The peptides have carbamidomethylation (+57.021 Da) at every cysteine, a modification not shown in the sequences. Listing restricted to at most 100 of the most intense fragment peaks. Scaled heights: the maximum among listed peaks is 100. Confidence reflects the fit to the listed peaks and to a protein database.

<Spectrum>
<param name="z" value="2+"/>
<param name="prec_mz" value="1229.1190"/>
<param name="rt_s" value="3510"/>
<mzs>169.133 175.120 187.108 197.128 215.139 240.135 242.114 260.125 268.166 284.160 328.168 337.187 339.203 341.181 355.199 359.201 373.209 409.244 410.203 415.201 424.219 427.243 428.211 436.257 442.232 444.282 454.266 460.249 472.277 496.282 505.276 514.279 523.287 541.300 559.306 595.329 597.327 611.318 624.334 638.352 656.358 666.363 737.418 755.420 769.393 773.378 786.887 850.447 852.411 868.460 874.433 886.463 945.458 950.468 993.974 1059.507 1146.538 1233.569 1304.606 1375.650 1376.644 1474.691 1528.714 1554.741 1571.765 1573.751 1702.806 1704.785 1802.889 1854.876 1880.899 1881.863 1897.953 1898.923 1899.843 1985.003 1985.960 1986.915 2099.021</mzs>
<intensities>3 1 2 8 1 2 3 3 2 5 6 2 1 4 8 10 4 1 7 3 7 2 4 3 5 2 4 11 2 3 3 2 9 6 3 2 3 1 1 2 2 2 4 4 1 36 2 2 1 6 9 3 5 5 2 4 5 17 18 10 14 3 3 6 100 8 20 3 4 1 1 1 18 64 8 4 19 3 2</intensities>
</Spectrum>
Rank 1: VSATLSPVMPVAASSNATPSETPSR (confidence 99%)
PTMs: none; Molecular formula: C103H173N29O38S; Monoisotopic mass: 2456.2217 Da; Mass error: +0.7 ppm; Share of listed intensity explained: 78%; Cleavages seen: 18 of 24; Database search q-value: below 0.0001; Protein match: BTB domain-containing protein (SMACR_07310, A0A8S8ZHR1); Protein's organism: Sordaria macrospora; Precursor neutral mass: 2456.223 Da; Order taken from the database: V1-S2, A3-L5, P19-E21, P23-S24
Fragment matches:
  175.120 y1+
  359.201 y3+
  460.249 y4+
  773.378 y7+
  874.433 y8+
  945.458 y9+
  1059.507 y10+
  1146.538 y11+
  1233.569 y12+
  1304.606 y13+
  1375.650 y14+
  1474.691 y15+
  1571.765 y16+
  1702.806 y17+
  1898.923 y19+
  1985.960 y20+
  187.108 b2+
  472.277 b5+
  559.306 b6+
  656.358 b7+
  755.420 b8+
  886.463 b9+
  2099.021 b22+
  1554.741 y16-NH3+
  1880.899 y19-H2O+
  240.135 b3-H2O+
  341.181 b4-H2O+
  454.266 b5-H2O+
  541.300 b6-H2O+
  638.352 b7-H2O+
  737.418 b8-H2O+
  868.460 b9-H2O+
  444.282 a5+
  169.133 PV-CO internal
  197.128 PV internal
  215.139 TL internal
  242.114 SAT-H2O internal
  260.125 SAT internal
  268.166 PVA internal
  284.160 SPV internal
  328.168 PVM internal
  339.203 PVAA internal
  373.209 SATL internal
  415.201 SPVM internal
  595.329 PVMPVA internal
  1376.644 y14+ isotope

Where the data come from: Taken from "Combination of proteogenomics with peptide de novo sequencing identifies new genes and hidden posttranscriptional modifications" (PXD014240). Sample origin: Sordaria macrospora. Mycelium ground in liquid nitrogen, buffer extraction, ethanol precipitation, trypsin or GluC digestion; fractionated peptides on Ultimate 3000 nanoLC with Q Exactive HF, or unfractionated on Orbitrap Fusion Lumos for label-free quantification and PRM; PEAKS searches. Recorded for this sample: strain: R19027 (wild type); genotype: wild type; genome: PRJNA391581; material: mycelium; time: 7 days; medium: BMM liquid medium; method: trypsin digestion, pH 8. Cleaved with trypsin.